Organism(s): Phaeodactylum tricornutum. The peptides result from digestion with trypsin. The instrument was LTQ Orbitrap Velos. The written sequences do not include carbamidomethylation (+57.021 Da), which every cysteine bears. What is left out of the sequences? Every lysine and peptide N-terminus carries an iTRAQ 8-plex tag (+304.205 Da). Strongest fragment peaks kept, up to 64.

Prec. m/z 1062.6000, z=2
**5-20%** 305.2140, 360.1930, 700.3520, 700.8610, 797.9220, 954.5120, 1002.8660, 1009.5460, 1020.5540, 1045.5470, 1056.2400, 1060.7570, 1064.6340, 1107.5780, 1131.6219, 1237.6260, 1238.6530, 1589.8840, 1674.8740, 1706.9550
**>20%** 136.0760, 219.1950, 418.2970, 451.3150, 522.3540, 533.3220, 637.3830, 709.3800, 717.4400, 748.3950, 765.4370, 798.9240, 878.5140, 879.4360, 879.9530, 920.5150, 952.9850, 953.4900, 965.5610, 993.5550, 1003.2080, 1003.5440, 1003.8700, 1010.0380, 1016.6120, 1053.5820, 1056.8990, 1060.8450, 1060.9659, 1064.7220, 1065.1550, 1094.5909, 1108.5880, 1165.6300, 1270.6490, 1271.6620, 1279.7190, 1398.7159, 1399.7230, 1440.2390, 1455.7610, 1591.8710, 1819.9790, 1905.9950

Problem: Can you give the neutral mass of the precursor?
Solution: In daltons, 2123.185, from (m/z − 1.00728) × 2.

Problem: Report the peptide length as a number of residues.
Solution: The peptide has 13 residues.

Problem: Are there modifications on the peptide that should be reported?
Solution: No, none to report.

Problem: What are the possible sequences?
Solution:
#1 LDLAFEDYLAFAK: 99%

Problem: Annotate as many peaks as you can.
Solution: 136.0760 immonium Y | 305.2140 intact tag | 418.2970 b1 | 451.3150 y1 | 522.3540 y2 | 533.3220 b2 | 717.4400 b4 | 965.5610 a6 | 993.5550 b6 | 1016.6120 y6 | 1053.5820 p-H2O++ | 1108.5880 b7 | 1131.6219 y7 | 1271.6620 b8 | 1455.7610 b10 | 1591.8710 y11